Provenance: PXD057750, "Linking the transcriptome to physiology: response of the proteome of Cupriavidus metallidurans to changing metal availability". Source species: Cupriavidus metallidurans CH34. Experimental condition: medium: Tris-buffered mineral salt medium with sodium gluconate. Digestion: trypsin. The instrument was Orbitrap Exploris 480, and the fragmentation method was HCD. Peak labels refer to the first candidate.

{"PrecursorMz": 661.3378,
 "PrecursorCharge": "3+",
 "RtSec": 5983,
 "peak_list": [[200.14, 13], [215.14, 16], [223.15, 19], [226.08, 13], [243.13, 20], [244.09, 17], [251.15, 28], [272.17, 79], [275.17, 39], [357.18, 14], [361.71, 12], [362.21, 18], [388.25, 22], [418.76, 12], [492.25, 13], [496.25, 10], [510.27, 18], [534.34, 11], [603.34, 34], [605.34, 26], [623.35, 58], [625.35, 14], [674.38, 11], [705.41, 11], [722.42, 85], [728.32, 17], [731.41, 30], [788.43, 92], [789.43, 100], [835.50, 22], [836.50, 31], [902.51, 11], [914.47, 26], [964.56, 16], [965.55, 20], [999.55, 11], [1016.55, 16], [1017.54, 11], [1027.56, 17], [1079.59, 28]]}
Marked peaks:
y2 272.17
y6 728.32
b8 914.47
b9 1027.56
Best match: LRPGVDFELINPEDDPR - good, 90%
Chemical formula: C87H136N24O29
Calculated mass: 1980.9905 Da
Error: +0.5 ppm
Likely co-fragmented peptide: HLGTTIVIENLGGAGGTIGAK, 3+, precursor 660.37. Ions: b2 251.15, y3 275.17, y4 388.25, b5 510.27, y7 603.34, b6 623.35, y8 674.38, b7 722.42, y9 731.41, y10 788.43, b8 835.50